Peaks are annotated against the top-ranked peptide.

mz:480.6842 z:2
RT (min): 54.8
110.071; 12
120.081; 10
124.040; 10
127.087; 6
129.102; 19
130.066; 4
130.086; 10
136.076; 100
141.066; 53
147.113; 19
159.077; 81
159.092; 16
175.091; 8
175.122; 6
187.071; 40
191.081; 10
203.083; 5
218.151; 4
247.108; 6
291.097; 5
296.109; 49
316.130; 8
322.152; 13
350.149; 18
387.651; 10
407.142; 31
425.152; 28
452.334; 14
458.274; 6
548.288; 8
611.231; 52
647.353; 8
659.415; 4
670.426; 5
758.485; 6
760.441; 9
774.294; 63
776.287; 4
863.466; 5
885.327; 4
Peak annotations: 147.113 -> y(1) +K; 296.109 -> y(2) +C(mmts); 425.152 -> y(3) +E; 611.231 -> y(4) +W; 774.294 -> y(5) +Y; 387.651 -> y(5)^2; 187.071 -> b(2) +GE; 129.102 -> y(1)-18; 130.086 -> y(1)-17; 407.142 -> y(3)-18; 885.327 -> y(6)-18; 159.077 -> a(2); 316.130 -> int. WE; 322.152 -> int. YW-28; 350.149 -> int. YW; 136.076 -> Y immonium; 159.092 -> W immonium
Leading candidate: GEYWEC(mmts)K 98%
Modifications: methylthio (MMTS) blocking on C6
Theoretical neutral mass: 959.3517 Da
Cleavages seen: 5 of 6
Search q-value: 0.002
Precursor neutral mass: 959.354 Da
Order taken from the database: G1-E2

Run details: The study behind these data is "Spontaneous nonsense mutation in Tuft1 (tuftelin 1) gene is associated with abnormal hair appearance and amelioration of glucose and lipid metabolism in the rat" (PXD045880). Organism: Rattus norvegicus. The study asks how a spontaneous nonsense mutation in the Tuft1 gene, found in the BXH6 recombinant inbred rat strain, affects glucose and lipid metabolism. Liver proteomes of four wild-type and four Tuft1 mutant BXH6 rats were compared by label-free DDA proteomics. Recorded for this sample: strain: BXH6 recombinant inbred; material: liver; genotype: wild type. Protein cleavage by trypsin. These are HCD spectra acquired on Orbitrap Exploris 480.